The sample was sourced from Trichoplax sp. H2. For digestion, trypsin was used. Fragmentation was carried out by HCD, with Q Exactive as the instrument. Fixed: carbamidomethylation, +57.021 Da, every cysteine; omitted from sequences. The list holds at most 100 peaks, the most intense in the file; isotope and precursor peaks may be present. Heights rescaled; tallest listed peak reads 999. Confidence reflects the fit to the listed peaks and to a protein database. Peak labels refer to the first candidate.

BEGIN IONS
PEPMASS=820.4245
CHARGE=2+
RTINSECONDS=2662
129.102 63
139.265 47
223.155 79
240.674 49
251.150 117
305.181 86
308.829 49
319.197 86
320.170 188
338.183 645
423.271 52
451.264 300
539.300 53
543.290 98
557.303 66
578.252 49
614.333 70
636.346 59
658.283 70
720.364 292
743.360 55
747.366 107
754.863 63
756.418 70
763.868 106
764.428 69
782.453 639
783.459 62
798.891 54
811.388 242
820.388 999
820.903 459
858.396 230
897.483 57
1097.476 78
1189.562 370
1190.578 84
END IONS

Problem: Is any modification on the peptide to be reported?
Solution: None.

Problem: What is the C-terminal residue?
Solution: Lysine (K).

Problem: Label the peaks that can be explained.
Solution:
319.197 y3 +TAK
557.303 y5 +TH
782.453 y7 +PK
897.483 y8 +D
1189.562 y10 +YE
720.364 y12++ +HL
763.868 y13++ +S
338.183 b3 +ISH
451.264 b4 +L
614.333 b5 +Y
743.360 b6 +E
858.396 b7 +D
747.366 b13++
129.102 y1-H2O
539.300 y5-H2O
764.428 y7-H2O
754.863 y13-H2O++
320.170 b3-H2O
423.271 a4
223.155 internal-HL-CO
251.150 internal-HL
636.346 internal-PKTHTA
783.459 y7 isotope

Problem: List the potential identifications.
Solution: ISHLYEDPKTHTAK
Estimated confidence: firm

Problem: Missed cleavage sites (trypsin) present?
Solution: missed=1; after K9.

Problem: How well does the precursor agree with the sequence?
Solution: Error -1.3 ppm vs. calculated m/z 820.4256.

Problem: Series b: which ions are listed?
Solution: b3, b4, b5, b6, b7 and b13.

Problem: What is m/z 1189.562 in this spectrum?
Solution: m/z 1189.562, ion y10, the last 10 residues (YEDPKTHTAK), charge 1+.